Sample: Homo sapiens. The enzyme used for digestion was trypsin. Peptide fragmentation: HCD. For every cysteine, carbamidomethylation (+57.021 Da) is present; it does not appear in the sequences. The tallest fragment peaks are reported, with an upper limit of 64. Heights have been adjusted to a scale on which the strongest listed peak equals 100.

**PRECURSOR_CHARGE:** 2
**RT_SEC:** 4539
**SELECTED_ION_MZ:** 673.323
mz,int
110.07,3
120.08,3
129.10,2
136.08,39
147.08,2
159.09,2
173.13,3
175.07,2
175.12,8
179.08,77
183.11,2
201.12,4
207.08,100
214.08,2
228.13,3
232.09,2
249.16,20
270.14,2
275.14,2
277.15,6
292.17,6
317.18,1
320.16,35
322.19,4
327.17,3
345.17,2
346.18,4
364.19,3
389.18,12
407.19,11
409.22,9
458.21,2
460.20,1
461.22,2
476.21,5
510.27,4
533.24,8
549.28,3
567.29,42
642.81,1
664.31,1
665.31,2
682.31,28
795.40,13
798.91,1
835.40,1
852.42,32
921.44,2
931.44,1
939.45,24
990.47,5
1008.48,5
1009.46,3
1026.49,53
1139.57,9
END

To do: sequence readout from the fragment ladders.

Taking the precursor at m/z 673.323 with its charge of 2+, we get a neutral mass of 1344.631 Da.

y series, C-terminal end first, starting from the mass of water plus a proton (19.018):
y1 175.12: +156.10 = R
y2 322.19: +147.07 = F
y3 409.22: +87.03 = S
y4 510.27: +101.05 = T
y5 567.29: +57.02 = G
y6 682.31: +115.02 = D
y7 795.40: +113.09 = L/I
y8 852.42: +57.02 = G
y9 939.45: +87.03 = S
y10 1026.49: +87.04 = S
y11 1139.57: +113.08 = L/I
End of the y ladder to MH+: 206.07 = Y with the terminal +43.01

Beginning at a proton (1.007), read the b ions from the N-terminus:
b1 207.08: +206.07 = Y with the terminal +43.01
b2 320.16: +113.08 = L/I
b3 407.19: +87.03 = S

The matching peptide is [Carbamyl]-YISSGLDGTSFR; 1344.631 Da is its calculated mass. The mass differences alone cannot distinguish L from I.

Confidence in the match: 0.99
Annotation:
y1 175.12
y2 322.19
y3 409.22
y4 510.27
y5 567.29
y6 682.31
y7 795.40
y8 852.42
y9 939.45
y10 1026.49
y11 1139.57
b1 207.08
b2 320.16
b3 407.19
y5-H2O 549.28
y8-NH3 835.40
y9-H2O 921.44
y9-H2O++ 461.22
y10-H2O 1008.48
y10-NH3 1009.46
b3-H2O 389.18
b4-H2O 476.21
b5-H2O 533.24
a1 179.08
a2 292.17
internal-SS-CO 147.08
internal-IS-CO 173.13
internal-SS 175.07
internal-IS-H2O 183.11
internal-IS 201.12
internal-SSG-H2O 214.08
internal-SSG 232.09
internal-ISSG 345.17
imm F 120.08
imm Y 136.08